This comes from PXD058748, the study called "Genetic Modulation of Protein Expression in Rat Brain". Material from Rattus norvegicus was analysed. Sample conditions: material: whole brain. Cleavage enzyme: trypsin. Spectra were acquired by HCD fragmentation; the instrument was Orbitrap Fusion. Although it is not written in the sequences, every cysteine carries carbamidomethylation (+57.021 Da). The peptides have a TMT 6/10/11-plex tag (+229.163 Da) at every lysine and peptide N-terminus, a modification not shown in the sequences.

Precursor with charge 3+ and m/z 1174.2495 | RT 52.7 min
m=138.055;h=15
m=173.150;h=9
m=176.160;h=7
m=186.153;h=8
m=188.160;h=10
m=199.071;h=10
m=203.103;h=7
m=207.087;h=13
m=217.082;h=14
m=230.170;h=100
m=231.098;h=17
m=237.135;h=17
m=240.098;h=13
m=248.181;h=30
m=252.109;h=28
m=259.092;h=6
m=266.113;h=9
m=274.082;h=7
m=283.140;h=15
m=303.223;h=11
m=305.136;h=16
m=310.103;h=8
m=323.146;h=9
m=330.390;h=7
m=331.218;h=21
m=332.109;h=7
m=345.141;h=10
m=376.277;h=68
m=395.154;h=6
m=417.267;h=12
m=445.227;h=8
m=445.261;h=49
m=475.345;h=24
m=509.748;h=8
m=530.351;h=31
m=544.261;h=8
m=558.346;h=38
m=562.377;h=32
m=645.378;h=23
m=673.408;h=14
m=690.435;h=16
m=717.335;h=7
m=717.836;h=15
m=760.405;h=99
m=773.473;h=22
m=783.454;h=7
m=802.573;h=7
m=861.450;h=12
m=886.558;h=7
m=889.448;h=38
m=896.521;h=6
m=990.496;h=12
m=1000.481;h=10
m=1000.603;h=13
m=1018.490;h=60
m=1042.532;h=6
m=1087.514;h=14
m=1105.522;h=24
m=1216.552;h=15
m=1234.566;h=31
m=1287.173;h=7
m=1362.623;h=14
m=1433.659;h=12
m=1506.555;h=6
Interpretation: TNISDEESEQATEMLVHNAQNLM[+15.9949]QSVK - 65%; else TNISDEESEQATEM[+15.9949]LVHNAQNLMQSVK - 35%
Positional isomers that this scan does not fully resolve.
Fragment matches under the best match: 376.277 y1 | 475.345 y2 | 562.377 y3 | 690.435 y4 | 331.218 b1 | 445.261 b2 | 558.346 b3 | 645.378 b4 | 760.405 b5 | 889.448 b6 | 1018.490 b7 | 1105.522 b8 | 1234.566 b9 | 1362.623 b10 | 1433.659 b11 | 673.408 y4-NH3 | 773.473 y5-CH4SO | 886.558 y6-CH4SO | 1000.603 y7-CH4SO | 1000.481 b7-H2O | 1087.514 b8-H2O | 1216.552 b9-H2O | 303.223 a1 | 417.267 a2 | 530.351 a3 | 861.450 a6 | 990.496 a7 | 199.071 int(ES-H2O) | 203.103 int(TE-CO) | 217.082 int(ES) | 231.098 int(TE) | 237.135 int(VH) | 252.109 int(HN) | 259.092 int(EE) | 323.146 int(HNA) | 332.109 int(SDE) | 345.141 int(SEQ) | 230.170 cleaved tag